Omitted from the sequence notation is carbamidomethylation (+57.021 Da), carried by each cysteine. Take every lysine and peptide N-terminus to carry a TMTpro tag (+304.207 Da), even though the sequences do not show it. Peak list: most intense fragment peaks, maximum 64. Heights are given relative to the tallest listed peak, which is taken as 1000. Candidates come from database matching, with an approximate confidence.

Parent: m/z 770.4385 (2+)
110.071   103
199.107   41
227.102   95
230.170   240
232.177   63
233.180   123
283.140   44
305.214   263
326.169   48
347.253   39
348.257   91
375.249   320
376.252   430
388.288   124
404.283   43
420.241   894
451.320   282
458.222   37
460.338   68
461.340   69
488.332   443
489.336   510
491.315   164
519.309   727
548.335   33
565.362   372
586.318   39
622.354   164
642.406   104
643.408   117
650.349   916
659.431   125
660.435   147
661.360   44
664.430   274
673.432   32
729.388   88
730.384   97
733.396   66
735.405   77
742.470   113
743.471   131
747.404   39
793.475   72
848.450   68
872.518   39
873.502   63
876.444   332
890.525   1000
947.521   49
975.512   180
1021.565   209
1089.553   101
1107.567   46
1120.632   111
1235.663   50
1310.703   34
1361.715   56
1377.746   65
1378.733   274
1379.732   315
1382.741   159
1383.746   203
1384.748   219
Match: DVMPEVNK - 99%
Mods: only the fixed ones; Chemical formula: C55[13C]14H116N12[15N]4O20S; Error: +0.1 ppm; Matched intensity: 56%; Cleavages seen: 7 of 7; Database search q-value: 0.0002; From protein: Glucose-6-phosphate isomerase (GPI, P06744); Location: 117-124; Taxon: Homo sapiens; Measured neutral mass: 1538.862 Da
Peak assignments: 199.107 int(PE-CO) | 227.102 int(PE) | 305.214 tag ion | 326.169 int(PEV) | 420.241 b1 | 451.320 y1 | 491.315 a2 | 519.309 b2 | 548.335 y2-NH3 | 565.362 y2 | 622.354 a3 | 650.349 b3 | 664.430 y3 | 729.388 b4-H2O | 747.404 b4 | 793.475 y4 | 848.450 a5 | 872.518 y5-H2O | 873.502 y5-NH3 | 876.444 b5 | 890.525 y5 | 947.521 a6 | 975.512 b6 | 1021.565 y6 | 1089.553 b7 | 1120.632 y7

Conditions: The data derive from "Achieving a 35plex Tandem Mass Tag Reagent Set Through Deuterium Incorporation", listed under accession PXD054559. Species: Homo sapiens. Cell lysis in 8 M urea/EPPS, reduction (TCEP), alkylation (iodoacetamide), chloroform-methanol precipitation, Lys-C/trypsin digestion, TMTpro/TMTproD labelling with bridge channel, pooling, Sep-Pak desalting; Orbitrap Exploris 480 / Eclipse LC-MS/MS. Sample conditions: material: cells. Digestion of the proteins employed trypsin. Peptide fragmentation: HCD.